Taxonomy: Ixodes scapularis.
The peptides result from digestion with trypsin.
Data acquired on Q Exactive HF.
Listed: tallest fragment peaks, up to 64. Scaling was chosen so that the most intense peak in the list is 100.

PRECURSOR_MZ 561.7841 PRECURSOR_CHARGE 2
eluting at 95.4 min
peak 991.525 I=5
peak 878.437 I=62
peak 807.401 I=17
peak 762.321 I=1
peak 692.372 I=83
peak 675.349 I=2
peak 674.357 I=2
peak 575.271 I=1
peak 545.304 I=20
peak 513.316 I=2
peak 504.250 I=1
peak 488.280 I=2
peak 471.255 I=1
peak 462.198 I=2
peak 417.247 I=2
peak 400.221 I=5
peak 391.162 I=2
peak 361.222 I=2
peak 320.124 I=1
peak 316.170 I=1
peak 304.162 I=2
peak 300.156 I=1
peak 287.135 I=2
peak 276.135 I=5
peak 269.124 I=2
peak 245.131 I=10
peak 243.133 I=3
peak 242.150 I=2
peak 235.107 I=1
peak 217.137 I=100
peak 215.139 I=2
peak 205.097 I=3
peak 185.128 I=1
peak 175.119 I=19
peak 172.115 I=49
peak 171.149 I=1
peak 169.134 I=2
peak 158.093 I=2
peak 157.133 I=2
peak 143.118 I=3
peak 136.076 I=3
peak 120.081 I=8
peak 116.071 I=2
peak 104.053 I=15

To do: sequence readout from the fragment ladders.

Neutral mass 1121.554 Da (precursor m/z 561.7841, 2+).

From a start of water plus a proton (19.018), the y ions read from the C-terminal end:
y1 175.119: +156.101 = R
y2 304.162: +129.043 = E
y3 417.247: +113.085 = L/I
y4 488.280: +71.033 = A
y5 545.304: +57.024 = G
y6 692.372: +147.068 = F
y7 807.401: +115.029 = D
y8 878.437: +71.036 = A
y9 991.525: +113.088 = L/I
MH+ exceeds the last y ion by 131.04, corresponding to M

The b ladder begins at 1.007 (a proton) and is read from the N-terminus:
b2 245.131: +244.124 = a gap consistent with F + P, or L/I + M
b3 316.170: +71.039 = A

Matched to MIADFGALER, 1121.554 Da calc. The ladders do not distinguish L from I.

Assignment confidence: 99%
Identified fragments: y1 175.119; y2 304.162; y3 417.247; y4 488.280; y5 545.304; y6 692.372; y7 807.401; y8 878.437; y9 991.525; b2 245.131; b3 316.170; y1-NH3 158.093; y2-NH3 287.135; y3-NH3 400.221; y4-NH3 471.255; y6-H2O 674.357; y6-NH3 675.349; a2 217.137; IA-CO internal 157.133; IA internal 185.128; FG internal 205.097; LE-CO internal 215.139; GAL internal 242.150; LE internal 243.133; FGA internal 276.135; IAD internal 300.156; DFG internal 320.124; ADFG internal 391.162; imm(M) 104.053; imm(F) 120.081